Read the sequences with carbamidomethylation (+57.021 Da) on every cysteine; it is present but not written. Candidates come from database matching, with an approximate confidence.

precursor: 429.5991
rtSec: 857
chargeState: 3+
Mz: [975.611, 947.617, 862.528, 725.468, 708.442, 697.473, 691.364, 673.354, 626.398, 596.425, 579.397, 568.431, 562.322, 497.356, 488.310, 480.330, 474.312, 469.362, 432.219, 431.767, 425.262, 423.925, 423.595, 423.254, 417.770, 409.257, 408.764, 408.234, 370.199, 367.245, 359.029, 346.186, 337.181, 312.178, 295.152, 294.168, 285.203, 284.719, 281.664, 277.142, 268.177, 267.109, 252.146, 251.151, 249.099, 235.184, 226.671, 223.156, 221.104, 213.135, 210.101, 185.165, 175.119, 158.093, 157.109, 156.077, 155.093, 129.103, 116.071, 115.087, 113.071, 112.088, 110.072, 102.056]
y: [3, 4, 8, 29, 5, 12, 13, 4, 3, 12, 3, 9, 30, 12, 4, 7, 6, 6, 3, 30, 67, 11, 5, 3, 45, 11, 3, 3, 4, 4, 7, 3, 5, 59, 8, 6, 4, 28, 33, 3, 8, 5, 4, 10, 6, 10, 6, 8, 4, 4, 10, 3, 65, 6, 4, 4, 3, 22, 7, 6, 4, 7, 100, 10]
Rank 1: KRVLVEHIHR
Assignment confidence: almost certain
Mods: none; Calculated mass: 1285.7731 Da; Mass error: +1.8 ppm; Explained intensity: 76%; Backbone bonds with an ion: 7 of 9; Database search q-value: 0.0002; Observed mass: 1285.775 Da; Order not fixed by the main ion series: K1-R2, V3-L4
Annotated peaks: 175.119 = y1+ +R; 312.178 = y2+ +H; 425.262 = y3+ +I; 213.135 = y3++; 562.322 = y4+ +H; 281.664 = y4++; 691.364 = y5+ +E; 346.186 = y5++; 285.203 = b2+ +KR; 497.356 = b4+ +VL; 596.425 = b5+ +V; 725.468 = b6+ +E; 862.528 = b7+ +H; 431.767 = b7++; 975.611 = b8+ +I; 488.310 = b8++; 157.109 = y1-H2O+; 158.093 = y1-NH3+; 294.168 = y2-H2O+; 295.152 = y2-NH3+; 408.234 = y3-NH3+; 673.354 = y5-H2O+; 337.181 = y5-H2O++; 268.177 = b2-NH3+; 367.245 = b3-NH3+; 480.330 = b4-NH3+; 579.397 = b5-NH3+; 708.442 = b6-NH3+; 423.254 = b7-NH3++; 469.362 = a4+; 568.431 = a5+; 697.473 = a6+; 947.617 = a8+; 423.595 = precursor-H2O+++; 423.925 = precursor-NH3+++; 223.156 = int. HI-CO; 249.099 = int. EH-H2O; 251.151 = int. HI; 267.109 = int. EH; 102.056 = E immonium; 110.072 = H immonium; 112.088 = R-NH3 immonium

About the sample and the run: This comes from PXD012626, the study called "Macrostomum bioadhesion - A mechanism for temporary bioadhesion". The sample comes from Macrostomum lignano. The study identifies the proteins behind temporary adhesion in the flatworm Macrostomum lignano. Adhesive footprints from intact and tail-amputated worms, deglycosylated tail tissue, and lectin PNA pull-downs with blocked-lectin controls were analysed by LC-MS/MS after digestion with different proteases. Sample conditions: strain: DV1; material: tail tissue; extract: deglycosylated. The proteins had been digested by Lys-N. Tandem mass spectra were obtained on Q Exactive by means of HCD fragmentation.